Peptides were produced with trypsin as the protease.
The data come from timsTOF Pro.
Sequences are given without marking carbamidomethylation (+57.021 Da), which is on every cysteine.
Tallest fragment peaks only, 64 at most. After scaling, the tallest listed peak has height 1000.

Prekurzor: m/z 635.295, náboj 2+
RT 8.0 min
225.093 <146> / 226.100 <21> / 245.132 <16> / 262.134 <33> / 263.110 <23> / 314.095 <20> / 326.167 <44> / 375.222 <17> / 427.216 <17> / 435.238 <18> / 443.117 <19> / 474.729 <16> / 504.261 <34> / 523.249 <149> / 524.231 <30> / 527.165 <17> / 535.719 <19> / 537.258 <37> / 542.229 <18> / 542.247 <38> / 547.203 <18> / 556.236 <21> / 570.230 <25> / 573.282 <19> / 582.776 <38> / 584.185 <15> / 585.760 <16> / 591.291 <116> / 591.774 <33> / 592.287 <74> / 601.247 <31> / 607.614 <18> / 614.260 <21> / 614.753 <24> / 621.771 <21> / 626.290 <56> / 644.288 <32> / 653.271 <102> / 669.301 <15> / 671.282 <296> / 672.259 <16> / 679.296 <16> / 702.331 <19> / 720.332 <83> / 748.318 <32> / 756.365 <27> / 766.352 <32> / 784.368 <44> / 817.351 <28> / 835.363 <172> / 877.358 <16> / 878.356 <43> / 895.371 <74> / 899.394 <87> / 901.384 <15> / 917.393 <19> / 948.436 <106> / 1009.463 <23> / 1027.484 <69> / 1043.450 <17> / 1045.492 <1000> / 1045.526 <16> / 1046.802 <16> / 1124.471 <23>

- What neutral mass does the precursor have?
  From (m/z − 1.00728) × 2 we get 1268.575 Da.

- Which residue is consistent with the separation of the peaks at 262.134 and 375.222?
  With a residue mass of 113.084, leucine or isoleucine (L/I) matches the gap of 113.088.

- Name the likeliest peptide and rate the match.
  SHPLDESEIDK (99%)

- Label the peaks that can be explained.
  262.13: y2
375.22: y3
504.26: y4
591.29: y5
720.33: y6
835.36: y7
948.44: y8
474.73: y8++
1045.49: y9
523.25: y9++
591.77: y10++
225.09: b2
435.24: b4
679.30: b6
895.37: b8
573.28: y5-H2O
702.33: y6-H2O
817.35: y7-H2O
1027.48: y9-H2O
582.78: y10-H2O++
748.32: b7-H2O
877.36: b8-H2O
626.29: precursor-H2O++
326.17: PLD internal
671.28: PLDESE internal